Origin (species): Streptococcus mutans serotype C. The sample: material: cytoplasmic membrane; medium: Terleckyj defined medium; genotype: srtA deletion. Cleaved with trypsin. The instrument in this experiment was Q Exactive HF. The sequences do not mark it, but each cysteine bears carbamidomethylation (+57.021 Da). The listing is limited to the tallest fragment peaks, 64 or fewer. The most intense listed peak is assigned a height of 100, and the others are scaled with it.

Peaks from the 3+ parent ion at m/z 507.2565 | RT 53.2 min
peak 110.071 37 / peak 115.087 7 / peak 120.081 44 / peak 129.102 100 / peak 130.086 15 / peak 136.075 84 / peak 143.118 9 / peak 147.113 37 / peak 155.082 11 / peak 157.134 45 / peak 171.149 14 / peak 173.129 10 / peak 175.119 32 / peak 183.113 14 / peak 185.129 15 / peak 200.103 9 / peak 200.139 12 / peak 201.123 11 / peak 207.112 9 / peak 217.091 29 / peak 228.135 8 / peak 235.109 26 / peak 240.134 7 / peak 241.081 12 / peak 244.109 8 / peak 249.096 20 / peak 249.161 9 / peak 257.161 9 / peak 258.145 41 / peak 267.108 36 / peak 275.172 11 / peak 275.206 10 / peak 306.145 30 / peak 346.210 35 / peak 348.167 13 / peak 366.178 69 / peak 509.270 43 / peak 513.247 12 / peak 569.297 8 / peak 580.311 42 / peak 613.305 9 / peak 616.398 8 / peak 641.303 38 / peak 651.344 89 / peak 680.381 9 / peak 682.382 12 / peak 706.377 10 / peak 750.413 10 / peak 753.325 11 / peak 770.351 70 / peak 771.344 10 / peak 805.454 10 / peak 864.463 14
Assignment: EHVFQEVAAYAQK
ID confidence: confident, 99%
Modifications: none
Chemical formula: C69H102N18O21
Calculated monoisotopic mass: 1518.7467 Da
Matched intensity: 73%
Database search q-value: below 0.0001
Species: Streptococcus mutans
Precursor neutral mass: 1518.748 Da
Order taken from the database: E1-H2
Assigned peaks: y1-H2O 129.102, y6 651.344, Y immonium 136.075, b6 770.351, b3 366.178, F immonium 120.081, y4 509.270, y5 580.311, y2-NH3 258.145, b5 641.303, H immonium 110.071, y1 147.113, b2 267.108, y3 346.210, internal AAY 306.145, internal AY 235.109, b2-H2O 249.096, y1-NH3 130.086, b3-H2O 348.167, b4 513.247, b6-NH3 753.325, y2 275.172, y7 750.413, internal AQ 200.103, y2-H2O 257.161, internal AY-CO 207.112, a5 613.305